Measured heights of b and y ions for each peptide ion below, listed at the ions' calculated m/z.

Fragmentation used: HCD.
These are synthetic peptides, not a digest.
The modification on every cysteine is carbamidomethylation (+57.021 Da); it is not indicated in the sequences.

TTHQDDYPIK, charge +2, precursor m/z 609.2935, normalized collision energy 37
147.11[0.840] <y1>
203.10[0.080] <b2>
260.20[0.240] <y2>
340.16[0.300] <b3>
349.64[0.080] <b6²⁺>
357.25[1.000] <y3>
431.17[0.030] <b7²⁺>
468.22[0.130] <b4>
479.70[0.010] <b8²⁺>
508.25[0.530] <y8²⁺>
520.31[0.620] <y4>
558.77[0.080] <y9²⁺>
583.25[0.120] <b5>
635.34[0.150] <y5>
698.27[0.600] <b6>
750.37[0.210] <y6>
861.34[0.700] <b7>
878.43[0.340] <y7>
958.39[0.030] <b8>
1015.48[0.180] <y8>

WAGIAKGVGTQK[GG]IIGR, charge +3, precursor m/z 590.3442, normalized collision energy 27
175.12[0.020] <y1>
232.14[0.120] <y2>
258.12[0.180] <b2>
315.15[0.050] <b3>
345.22[0.130] <y3>
350.73[0.040] <y5²⁺>
414.76[0.020] <y6²⁺>
428.23[0.030] <b4>
458.31[0.170] <y4>
465.28[0.030] <y7²⁺>
471.26[0.020] <b10²⁺>
493.79[0.020] <y8²⁺>
571.84[0.020] <y10²⁺>
635.88[0.070] <y11²⁺>
656.36[0.030] <b12²⁺>
671.40[0.250] <y12²⁺>
700.45[0.120] <y5>
712.90[0.020] <b13²⁺>
727.94[0.060] <y13²⁺>
756.45[1.000] <y14²⁺>
769.45[0.020] <b14²⁺>
783.45[0.080] <b8>
791.97[0.550] <y15²⁺>
797.96[0.020] <b15²⁺>
828.51[0.040] <y6>
840.47[0.020] <b9>
929.55[0.020] <y7>
941.52[0.020] <b10>
986.57[0.090] <y8>
1069.58[0.030] <b11>
1085.64[0.020] <y9>
1142.66[0.090] <y10>

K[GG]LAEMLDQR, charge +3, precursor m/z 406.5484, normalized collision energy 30
175.12[0.200] <y1>
266.15[0.030] <y4²⁺>
303.18[1.000] <y2>
356.23[0.110] <b2>
418.20[0.640] <y3>
427.27[0.170] <b3>
531.29[0.430] <y4>
556.31[0.300] <b4>
662.33[0.210] <y5>
687.35[0.220] <b5>
791.37[0.070] <y6>
862.41[0.030] <y7>

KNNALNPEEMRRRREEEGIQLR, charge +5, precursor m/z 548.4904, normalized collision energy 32
175.12[0.464] <y1>
288.20[0.071] <y2>
357.19[0.107] <b3>
416.26[0.107] <y3>
422.73[0.071] <y7²⁺>
428.23[0.250] <b4>
429.24[0.071] <y10³⁺>
481.27[0.036] <y11³⁺>
537.28[0.143] <b13³⁺>
541.31[0.286] <b5>
565.30[0.071] <y9²⁺>
576.98[0.071] <y13³⁺>
586.37[0.107] <y5>
589.32[0.071] <b14³⁺>
620.00[0.179] <y14³⁺>
632.33[0.071] <b15³⁺>
649.32[1.000] <b11²⁺>
675.34[0.071] <b16³⁺>
695.36[0.893] <y16³⁺>
733.38[0.500] <y17³⁺>
737.37[0.107] <b18³⁺>
771.07[0.357] <y18³⁺>
775.06[0.107] <b19³⁺>
794.75[0.179] <y19³⁺>
844.45[0.107] <y7>

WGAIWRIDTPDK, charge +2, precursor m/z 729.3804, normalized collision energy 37
147.11[0.470] <y1>
244.11[0.470] <b2>
262.14[0.390] <y2>
315.15[0.500] <b3>
359.19[0.680] <y3>
460.24[0.300] <y4>
572.31[0.070] <y9²⁺>
770.41[0.160] <b6>
844.45[0.140] <y7>
998.52[1.000] <b8>
1030.53[0.400] <y8>
1099.57[0.260] <b9>
1143.62[0.230] <y9>
1214.65[0.150] <y10>
1271.67[0.390] <y11>
1311.65[0.240] <b11>

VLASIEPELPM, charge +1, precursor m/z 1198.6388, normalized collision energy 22
247.11[0.060] <y2>
360.20[0.030] <y3>
371.23[0.010] <b4>
484.31[0.020] <b5>
586.29[0.720] <y5>
613.36[0.230] <b6>
710.41[0.030] <b7>
715.33[0.120] <y6>
828.42[0.010] <y7>
839.45[0.200] <b8>
915.45[0.030] <y8>
952.53[1.000] <b9>
986.49[0.020] <y9>
1049.59[0.020] <b10>

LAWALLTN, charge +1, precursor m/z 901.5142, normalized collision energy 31
133.06[0.050] <y1>
185.13[0.100] <b2>
234.11[0.220] <y2>
371.21[0.500] <b3>
442.24[1.000] <b4>
555.33[0.590] <b5>
668.41[0.140] <b6>
769.46[0.050] <b7>

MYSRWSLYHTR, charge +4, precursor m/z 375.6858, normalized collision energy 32
175.12[0.620] <y1>
207.12[0.460] <y3²⁺>
276.17[0.670] <y2>
288.65[0.160] <y4²⁺>
388.71[0.030] <y6²⁺>
402.54[0.100] <y9³⁺>
413.23[1.000] <y3>
456.90[0.090] <y10³⁺>
559.80[0.030] <y8²⁺>
576.29[0.660] <y4>
603.31[0.470] <y9²⁺>
663.31[0.060] <b10²⁺>
689.37[0.100] <y5>
776.40[0.100] <y6>
962.48[0.030] <y7>

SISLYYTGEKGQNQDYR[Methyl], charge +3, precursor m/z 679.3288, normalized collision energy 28
189.13[0.020] <y1>
201.12[0.220] <b2>
288.16[0.110] <b3>
352.20[0.280] <y2>
401.24[0.020] <b4>
467.22[0.020] <y3>
511.75[0.040] <y8²⁺>
604.79[0.130] <y10²⁺>
655.31[0.290] <y11²⁺>
709.33[0.050] <y5>
736.84[0.530] <y12²⁺>
818.37[0.640] <y13²⁺>
837.38[0.020] <y6>
874.92[0.180] <y14²⁺>
894.41[0.180] <y7>
918.43[1.000] <y15²⁺>
1022.50[0.060] <y8>
1151.54[0.020] <y9>
1208.57[0.050] <y10>
1309.61[0.040] <y11>
1472.68[0.010] <y12>

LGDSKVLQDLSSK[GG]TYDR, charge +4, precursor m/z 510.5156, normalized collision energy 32
171.11[0.170] <b2>
175.12[0.270] <y1>
277.63[0.020] <y4²⁺>
286.14[0.030] <b3>
290.15[0.130] <y2>
300.67[0.020] <b6²⁺>
357.21[0.020] <b7²⁺>
373.17[0.020] <b4>
398.70[0.110] <y5²⁺>
442.22[0.150] <y6²⁺>
453.21[0.430] <y3>
478.76[0.120] <b9²⁺>
485.73[0.150] <y7²⁺>
501.27[0.050] <b5>
542.28[0.060] <y8²⁺>
554.26[1.000] <y4>
585.31[0.020] <y14³⁺>
599.79[0.030] <y9²⁺>
600.34[0.240] <b6>
623.65[0.120] <y15³⁺>
642.66[0.120] <y16³⁺>
720.36[0.050] <y11²⁺>
796.39[0.150] <y5>
841.48[0.030] <b8>
877.46[0.030] <y14²⁺>
883.43[0.370] <y6>
956.50[0.180] <b9>
970.46[0.620] <y7>
1083.54[0.050] <y8>
1198.57[0.070] <y9>